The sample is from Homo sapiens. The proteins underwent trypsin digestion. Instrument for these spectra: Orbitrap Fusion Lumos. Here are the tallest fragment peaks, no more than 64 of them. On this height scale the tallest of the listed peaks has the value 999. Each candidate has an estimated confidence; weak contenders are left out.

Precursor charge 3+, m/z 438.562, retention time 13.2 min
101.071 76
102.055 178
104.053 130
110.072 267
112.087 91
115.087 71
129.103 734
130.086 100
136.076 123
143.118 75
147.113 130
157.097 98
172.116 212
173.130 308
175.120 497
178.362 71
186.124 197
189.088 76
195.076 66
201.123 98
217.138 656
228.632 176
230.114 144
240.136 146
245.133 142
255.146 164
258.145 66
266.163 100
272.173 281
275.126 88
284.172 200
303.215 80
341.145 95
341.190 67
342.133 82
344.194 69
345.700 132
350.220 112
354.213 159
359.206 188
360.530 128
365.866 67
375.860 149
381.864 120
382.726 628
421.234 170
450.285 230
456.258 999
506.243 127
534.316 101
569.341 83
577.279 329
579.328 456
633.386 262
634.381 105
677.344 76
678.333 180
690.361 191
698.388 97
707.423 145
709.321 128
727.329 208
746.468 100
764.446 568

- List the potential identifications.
  EETQKELPSPR
Estimated probability: 99%
Close rivals: n/a

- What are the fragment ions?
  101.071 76 immonium Q
102.055 178 a1
104.053 130 ?
110.072 267 ?
112.087 91 immonium R-NH3
115.087 71 ?
129.103 734 ?
130.086 100 ?
136.076 123 ?
143.118 75 ?
147.113 130 ?
157.097 98 ?
172.116 212 ?
173.130 308 ?
175.120 497 y1
178.362 71 ?
186.124 197 ?
189.088 76 ?
195.076 66 ?
201.123 98 ?
217.138 656 ?
228.632 176 y4++
230.114 144 ?
240.136 146 ?
245.133 142 ?
255.146 164 y2-NH3
258.145 66 ?
266.163 100 ?
272.173 281 y2
275.126 88 ?
284.172 200 ?
303.215 80 ?
341.145 95 ?
341.190 67 y3-H2O
342.133 82 b3-H2O
344.194 69 ?
345.700 132 ?
350.220 112 ?
354.213 159 ?
359.206 188 y3
360.530 128 ?
365.866 67 ?
375.860 149 ?
381.864 120 ?
382.726 628 ?
421.234 170 ?
450.285 230 ?
456.258 999 y4
506.243 127 ?
534.316 101 ?
569.341 83 y5
577.279 329 ?
579.328 456 ?
633.386 262 ?
634.381 105 ?
677.344 76 ?
678.333 180 ?
690.361 191 ?
698.388 97 y6
707.423 145 ?
709.321 128 ?
727.329 208 b6-H2O
746.468 100 ?
764.446 568 ?

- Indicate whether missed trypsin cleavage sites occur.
  The missed-cleavage count is 1, with no cut after K5.

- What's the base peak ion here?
  The ion observed at m/z 456.258 is y4. It represents the last 4 residues (PSPR), charge 1+.